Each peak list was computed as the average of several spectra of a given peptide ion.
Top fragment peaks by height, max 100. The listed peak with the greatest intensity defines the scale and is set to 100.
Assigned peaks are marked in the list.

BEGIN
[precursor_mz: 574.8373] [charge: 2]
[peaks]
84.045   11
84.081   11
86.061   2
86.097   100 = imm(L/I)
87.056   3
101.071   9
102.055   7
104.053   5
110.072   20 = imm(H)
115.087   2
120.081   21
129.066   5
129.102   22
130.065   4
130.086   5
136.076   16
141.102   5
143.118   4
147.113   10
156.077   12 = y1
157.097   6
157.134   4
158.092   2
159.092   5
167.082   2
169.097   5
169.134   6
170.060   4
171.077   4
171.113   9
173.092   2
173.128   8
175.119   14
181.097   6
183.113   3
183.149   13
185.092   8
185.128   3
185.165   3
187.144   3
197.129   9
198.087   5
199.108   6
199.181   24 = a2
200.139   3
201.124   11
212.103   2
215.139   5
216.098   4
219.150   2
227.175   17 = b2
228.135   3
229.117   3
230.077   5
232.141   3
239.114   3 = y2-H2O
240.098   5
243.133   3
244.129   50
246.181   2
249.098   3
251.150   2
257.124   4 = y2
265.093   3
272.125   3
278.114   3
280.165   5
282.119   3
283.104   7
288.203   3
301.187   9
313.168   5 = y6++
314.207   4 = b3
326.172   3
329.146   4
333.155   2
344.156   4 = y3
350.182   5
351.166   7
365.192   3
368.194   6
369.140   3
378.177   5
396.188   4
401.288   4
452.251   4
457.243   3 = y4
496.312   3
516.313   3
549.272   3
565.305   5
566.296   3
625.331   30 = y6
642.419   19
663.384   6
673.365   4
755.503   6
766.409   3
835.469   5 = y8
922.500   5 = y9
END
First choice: LLSPIPALSTH (prob. 99%)
Modifications: none
Monoisotopic mass: 1147.6601 Da
Backbone bonds with an ion: 7 of 10
Residues whose order the peaks leave open: P4-I5, P6-A7

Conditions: The material is from Escherichia coli. Fragmentation mode: HCD.